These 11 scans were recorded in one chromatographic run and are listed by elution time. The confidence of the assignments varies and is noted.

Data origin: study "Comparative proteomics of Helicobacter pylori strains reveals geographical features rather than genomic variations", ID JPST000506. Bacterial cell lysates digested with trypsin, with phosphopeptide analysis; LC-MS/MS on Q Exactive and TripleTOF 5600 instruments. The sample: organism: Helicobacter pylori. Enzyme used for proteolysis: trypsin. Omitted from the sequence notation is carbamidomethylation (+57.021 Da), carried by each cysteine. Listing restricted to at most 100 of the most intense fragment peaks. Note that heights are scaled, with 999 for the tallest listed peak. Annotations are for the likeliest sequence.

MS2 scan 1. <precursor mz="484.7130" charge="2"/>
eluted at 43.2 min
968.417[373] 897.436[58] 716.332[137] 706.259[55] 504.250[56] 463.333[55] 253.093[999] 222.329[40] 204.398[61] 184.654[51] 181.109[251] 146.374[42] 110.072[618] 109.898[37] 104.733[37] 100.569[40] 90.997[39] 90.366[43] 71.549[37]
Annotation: 504.250 is y4 | 716.332 is y6 +PD | 253.093 is b2 +HD | 968.417 is precursor | 110.072 is imm(H)
Sequence: HDPDSNQR 90%

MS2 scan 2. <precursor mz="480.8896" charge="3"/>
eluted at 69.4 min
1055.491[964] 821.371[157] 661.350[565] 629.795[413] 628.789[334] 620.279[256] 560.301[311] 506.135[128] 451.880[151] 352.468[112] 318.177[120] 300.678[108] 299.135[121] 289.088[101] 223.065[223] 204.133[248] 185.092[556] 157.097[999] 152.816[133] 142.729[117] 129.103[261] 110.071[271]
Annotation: 661.350 is y6 | 1055.491 is y9 +PHC | 628.789 is y11^2 +NS | 451.880 is y12^3 +P | 185.092 is b2 +SP | 299.135 is b3 +N | 620.279 is b6 +SPH | 129.103 is y1-18 | 157.097 is a2 | 110.071 is imm(H)
Sequence: SPNSPHCAIENSK 90%

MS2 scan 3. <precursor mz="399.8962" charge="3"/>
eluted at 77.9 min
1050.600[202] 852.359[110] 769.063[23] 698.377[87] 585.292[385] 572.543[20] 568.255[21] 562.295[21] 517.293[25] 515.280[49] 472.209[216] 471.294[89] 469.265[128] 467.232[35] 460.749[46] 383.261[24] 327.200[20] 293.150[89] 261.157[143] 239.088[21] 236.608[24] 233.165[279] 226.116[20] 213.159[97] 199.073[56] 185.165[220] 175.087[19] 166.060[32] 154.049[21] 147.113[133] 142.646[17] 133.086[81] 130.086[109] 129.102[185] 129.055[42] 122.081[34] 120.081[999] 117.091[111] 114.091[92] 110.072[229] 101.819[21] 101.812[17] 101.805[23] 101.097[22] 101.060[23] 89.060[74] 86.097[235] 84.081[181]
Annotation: 147.113 is y1 +K | 471.294 is y4 +PIN | 1050.600 is y9 | 261.157 is b2 +FL | 469.265 is b8^2 | 129.102 is y1-18 | 130.086 is y1-17 | 517.293 is y9-17^2 | 460.749 is b8-17^2 | 233.165 is a2 | 467.232 is internal-SNHK | 84.081 is imm(K-17) | 86.097 is imm(L/I) | 110.072 is imm(H) | 120.081 is imm(F)
Sequence: FLSNHKPINK 98%

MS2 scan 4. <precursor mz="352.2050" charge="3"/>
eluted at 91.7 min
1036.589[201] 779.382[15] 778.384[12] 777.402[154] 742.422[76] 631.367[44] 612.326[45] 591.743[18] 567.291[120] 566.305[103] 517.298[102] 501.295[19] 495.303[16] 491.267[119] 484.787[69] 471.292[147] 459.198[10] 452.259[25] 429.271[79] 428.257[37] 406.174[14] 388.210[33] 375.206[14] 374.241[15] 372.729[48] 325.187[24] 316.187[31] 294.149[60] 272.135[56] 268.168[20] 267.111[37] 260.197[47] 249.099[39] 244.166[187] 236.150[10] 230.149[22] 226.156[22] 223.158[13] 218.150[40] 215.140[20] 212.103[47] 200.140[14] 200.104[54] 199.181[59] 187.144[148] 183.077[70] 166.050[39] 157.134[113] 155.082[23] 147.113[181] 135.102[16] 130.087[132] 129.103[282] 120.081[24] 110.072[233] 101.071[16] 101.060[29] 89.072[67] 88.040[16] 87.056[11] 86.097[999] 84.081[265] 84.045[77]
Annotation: 147.113 is y1 +K | 260.197 is y2 +I | 374.241 is y3 +N | 471.292 is y4 +P | 236.150 is y4^2 | 742.422 is y6 +RD | 428.257 is y7^2 +I | 200.104 is b2 +QA | 129.103 is y1-18 | 130.087 is y1-17 | 183.077 is b2-17 | 452.259 is b4-17 | 566.305 is b5-18 | 567.291 is b5-17 | 777.402 is b7-18 | 778.384 is b7-17 | 101.071 is a1 | 212.103 is internal-PN | 272.135 is internal-RD | 325.187 is internal-PNI | 84.045 is imm(Q-17) | 84.081 is imm(K-17) | 86.097 is imm(L/I) | 87.056 is imm(N) | 88.040 is imm(D)
Sequence: QAIRDPNIK 99%

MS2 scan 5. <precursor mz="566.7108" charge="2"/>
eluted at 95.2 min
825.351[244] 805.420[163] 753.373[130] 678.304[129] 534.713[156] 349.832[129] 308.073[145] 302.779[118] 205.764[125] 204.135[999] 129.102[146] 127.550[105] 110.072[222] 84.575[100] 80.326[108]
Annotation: 204.135 is y2 +GK | 678.304 is y6 | 825.351 is y7 +M[Oxidation] | 308.073 is b2 +M[Oxidation]C | 129.102 is y1-18 | 534.713 is precursor-64^2
Sequence: M[Oxidation]CM[Oxidation]VEMDGK 50%; alternatively M[Oxidation]CMVEM[Oxidation]DGK 35%
The doubt is over which residue is modified.

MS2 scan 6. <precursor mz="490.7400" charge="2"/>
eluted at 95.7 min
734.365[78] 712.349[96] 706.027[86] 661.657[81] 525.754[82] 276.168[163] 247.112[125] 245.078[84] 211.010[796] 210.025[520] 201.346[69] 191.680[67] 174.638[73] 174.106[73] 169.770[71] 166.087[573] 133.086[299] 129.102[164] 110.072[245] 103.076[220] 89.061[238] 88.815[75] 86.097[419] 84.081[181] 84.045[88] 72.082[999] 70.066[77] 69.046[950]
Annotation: 276.168 is y2 +TR | 734.365 is y6 | 247.112 is b2 +VM[Oxidation] | 72.082 is imm(V) | 84.045 is imm(E-18) | 86.097 is imm(L/I)
Sequence: VM[Oxidation]DTLETR 85%; alternatively anything else 15%

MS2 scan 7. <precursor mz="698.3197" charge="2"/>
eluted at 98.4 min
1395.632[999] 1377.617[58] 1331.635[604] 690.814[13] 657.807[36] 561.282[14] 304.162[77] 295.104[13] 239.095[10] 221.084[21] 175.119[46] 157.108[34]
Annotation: 175.119 is y1 +R | 304.162 is y2 +E | 561.282 is b4 | 157.108 is y1-18 | 1395.632 is precursor
Sequence: RQFEAM[Oxidation]SPEER 90%

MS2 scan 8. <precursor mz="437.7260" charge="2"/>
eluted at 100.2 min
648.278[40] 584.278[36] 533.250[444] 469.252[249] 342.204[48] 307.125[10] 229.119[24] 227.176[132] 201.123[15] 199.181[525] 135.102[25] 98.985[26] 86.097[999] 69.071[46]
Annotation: 533.250 is y4 | 648.278 is y5 +D | 227.176 is b2 +IL | 342.204 is b3 +D | 469.252 is y4-64 | 584.278 is y5-64 | 199.181 is a2 | 201.123 is internal-LD-28 | 229.119 is internal-LD | 86.097 is imm(L/I)
Sequence: ILDPNM[Oxidation]R 85%; alternatively anything else 15%

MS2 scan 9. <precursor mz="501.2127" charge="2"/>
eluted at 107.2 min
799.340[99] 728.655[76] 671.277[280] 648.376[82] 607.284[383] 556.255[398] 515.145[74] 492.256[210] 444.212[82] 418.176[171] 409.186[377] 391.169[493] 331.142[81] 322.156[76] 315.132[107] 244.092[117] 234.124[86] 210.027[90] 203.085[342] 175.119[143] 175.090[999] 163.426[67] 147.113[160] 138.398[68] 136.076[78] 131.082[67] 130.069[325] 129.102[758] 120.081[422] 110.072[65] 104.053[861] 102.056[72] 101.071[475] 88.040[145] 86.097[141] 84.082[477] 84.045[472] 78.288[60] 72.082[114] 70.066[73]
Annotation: 175.119 is y1 +R | 322.156 is y2 +M[Oxidation] | 409.186 is y3 +S | 556.255 is y4 +F | 671.277 is y5 +D | 799.340 is y6 +Q | 203.085 is b2 +MA | 331.142 is b3 +Q | 492.256 is y4-64 | 607.284 is y5-64 | 175.090 is a2 | 244.092 is internal-QD | 315.132 is internal-AQD | 84.045 is imm(Q-17) | 88.040 is imm(D) | 101.071 is imm(Q) | 104.053 is imm(M) | 120.081 is imm(F)
Sequence: MAQDFSM[Oxidation]R 99%

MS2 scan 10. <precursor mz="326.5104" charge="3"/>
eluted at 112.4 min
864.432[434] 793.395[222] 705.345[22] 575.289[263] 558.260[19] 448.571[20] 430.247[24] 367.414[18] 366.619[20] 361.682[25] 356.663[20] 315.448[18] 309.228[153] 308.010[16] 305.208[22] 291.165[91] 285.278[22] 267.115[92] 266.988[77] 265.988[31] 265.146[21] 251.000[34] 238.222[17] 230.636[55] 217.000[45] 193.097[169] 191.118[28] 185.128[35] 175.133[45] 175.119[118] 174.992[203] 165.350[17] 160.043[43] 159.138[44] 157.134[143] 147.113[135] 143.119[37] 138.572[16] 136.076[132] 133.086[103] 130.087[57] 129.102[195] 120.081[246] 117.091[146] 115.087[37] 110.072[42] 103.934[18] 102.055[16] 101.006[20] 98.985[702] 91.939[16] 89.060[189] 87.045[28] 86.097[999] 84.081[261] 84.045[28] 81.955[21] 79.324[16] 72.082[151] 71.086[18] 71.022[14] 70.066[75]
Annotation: 175.119 is y1 +R | 230.636 is y3^2 +RE | 575.289 is y4 +D | 361.682 is y5^2 +F | 793.395 is y6 +A | 864.432 is y7 +A | 185.128 is b2 +LA | 558.260 is y4-17 | 157.134 is a2 | 84.045 is imm(E-18) | 86.097 is imm(L/I) | 102.055 is imm(E) | 120.081 is imm(F)
Sequence: LAAFDRER 99%

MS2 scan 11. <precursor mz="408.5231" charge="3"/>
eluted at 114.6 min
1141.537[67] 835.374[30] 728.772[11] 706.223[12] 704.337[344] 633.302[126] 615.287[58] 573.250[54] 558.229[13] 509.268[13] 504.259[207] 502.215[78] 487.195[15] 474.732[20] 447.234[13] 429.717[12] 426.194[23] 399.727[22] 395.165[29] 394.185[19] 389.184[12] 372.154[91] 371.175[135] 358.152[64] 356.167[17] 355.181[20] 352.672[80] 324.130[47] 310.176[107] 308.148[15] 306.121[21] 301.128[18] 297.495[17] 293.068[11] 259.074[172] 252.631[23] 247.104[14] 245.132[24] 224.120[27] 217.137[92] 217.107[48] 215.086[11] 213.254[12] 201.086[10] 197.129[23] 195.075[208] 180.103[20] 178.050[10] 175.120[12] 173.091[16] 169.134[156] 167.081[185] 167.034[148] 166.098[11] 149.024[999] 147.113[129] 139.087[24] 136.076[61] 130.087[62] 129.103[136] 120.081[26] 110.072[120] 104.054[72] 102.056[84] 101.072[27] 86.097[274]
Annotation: 147.113 is y1 +K | 310.176 is y2 +Y | 447.234 is y3 +H | 224.120 is y3^2 | 504.259 is y4 +G | 252.631 is y4^2 | 633.302 is y5 +E | 704.337 is y6 +A | 352.672 is y6^2 | 835.374 is y7 +M | 474.732 is y8^2 +L | 389.184 is b3 +QM[Oxidation]L | 129.103 is y1-18 | 130.087 is y1-17 | 615.287 is y5-18 | 308.148 is y5-18^2 | 259.074 is b2-17 | 371.175 is b3-18 | 372.154 is b3-17 | 502.215 is b4-18 | 573.250 is b5-18 | 101.072 is a1 | 173.091 is internal-AE-28 | 201.086 is internal-AE | 217.137 is internal-LM-28 | 245.132 is internal-LM | 301.128 is internal-HY | 306.121 is internal-EGH-18 | 324.130 is internal-EGH | 358.152 is internal-GHY | 395.165 is internal-AEGH | 487.195 is internal-EGHY | 86.097 is imm(L/I) | 102.056 is imm(E) | 104.054 is imm(M) | 110.072 is imm(H) | 136.076 is imm(Y)
Sequence: QM[Oxidation]LMAEGHYK 99%